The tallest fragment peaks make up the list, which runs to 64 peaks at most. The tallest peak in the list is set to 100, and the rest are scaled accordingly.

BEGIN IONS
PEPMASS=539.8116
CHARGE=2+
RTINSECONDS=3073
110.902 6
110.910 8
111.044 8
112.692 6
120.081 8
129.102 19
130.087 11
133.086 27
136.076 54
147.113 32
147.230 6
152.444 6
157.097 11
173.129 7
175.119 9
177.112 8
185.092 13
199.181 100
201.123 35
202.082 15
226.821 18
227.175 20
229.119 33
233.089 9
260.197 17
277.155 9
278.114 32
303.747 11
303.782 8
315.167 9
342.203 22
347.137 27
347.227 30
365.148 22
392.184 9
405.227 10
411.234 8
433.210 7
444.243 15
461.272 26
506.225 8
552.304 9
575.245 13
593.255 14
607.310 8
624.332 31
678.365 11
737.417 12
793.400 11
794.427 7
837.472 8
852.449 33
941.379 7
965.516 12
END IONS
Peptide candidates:
* ILDIYNSLK: very high
PTMs: none
Error: +1.5 ppm
Backbone bonds with an ion: 8 of 8
Stretches of unproven order: none
Peaks accounted for:
147.113  y1
260.197  y2
347.227  y3
461.272  y4
624.332  y5
737.417  y6
852.449  y7
965.516  y8
227.175  b2
342.203  b3
129.102  y1-18
130.087  y1-17
444.243  y4-17
607.310  y5-17
199.181  a2
173.129  int(SL-28)
201.123  int(SL)
202.082  int(NS)
229.119  int(LD)
277.155  int(IY)
278.114  int(YN)
315.167  int(NSL)
347.137  int(YNS-18)
365.148  int(YNS)
392.184  int(DIY)
506.225  int(DIYN)
136.076  Imm-Y

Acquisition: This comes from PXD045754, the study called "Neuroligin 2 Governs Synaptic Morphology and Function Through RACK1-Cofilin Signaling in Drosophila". The sample was taken from Drosophila melanogaster. Cleavage enzyme: trypsin. Mass spectrometer: Q Exactive. Fragmentation method: HCD.